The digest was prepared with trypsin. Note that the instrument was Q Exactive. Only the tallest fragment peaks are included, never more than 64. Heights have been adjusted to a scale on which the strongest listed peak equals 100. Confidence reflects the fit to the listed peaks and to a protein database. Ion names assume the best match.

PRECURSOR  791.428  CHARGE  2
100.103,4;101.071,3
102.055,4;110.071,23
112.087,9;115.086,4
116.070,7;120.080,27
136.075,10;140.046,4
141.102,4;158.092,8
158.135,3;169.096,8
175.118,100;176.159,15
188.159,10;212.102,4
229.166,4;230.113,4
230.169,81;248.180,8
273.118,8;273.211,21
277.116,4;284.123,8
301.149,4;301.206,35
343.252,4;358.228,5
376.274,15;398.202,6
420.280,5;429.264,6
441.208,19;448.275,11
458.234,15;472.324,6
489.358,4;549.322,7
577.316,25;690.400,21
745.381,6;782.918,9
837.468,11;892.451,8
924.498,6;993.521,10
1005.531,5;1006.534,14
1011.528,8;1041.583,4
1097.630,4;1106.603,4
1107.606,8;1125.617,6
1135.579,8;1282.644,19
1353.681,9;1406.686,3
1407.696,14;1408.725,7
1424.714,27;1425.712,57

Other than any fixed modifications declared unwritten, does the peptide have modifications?
Yes. To be listed: a TMT 6/10/11-plex tag on the N-terminus.

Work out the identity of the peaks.
ion	m/z
y1	175.118
y4	458.234
y7	745.381
y8	892.451
y9	1005.531
b1	301.206
b2	448.275
b3	577.316
b4	690.400
b5	837.468
b6	924.498
b7	1011.528
y1-NH3	158.092
y2-NH3	273.118
y4-NH3	441.208
b7-H2O	993.521
b8-H2O	1106.603
a1	273.211
a2	420.280
a3	549.322
p-NH3(2+)	782.918
PA-CO internal	141.102
PA internal	169.096
FE internal	277.116
PAD internal	284.123
imm. E	102.055
imm. R-NH3	112.087
imm. F	120.080
cleaved tag	230.169

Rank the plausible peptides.
(+229.16)-AFELFSSLPADR
Confidence in the match: confident, 99%
Could also be: none

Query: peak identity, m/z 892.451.
m/z 892.451, ion y8, the last 8 residues (FSSLPADR), charge 1+.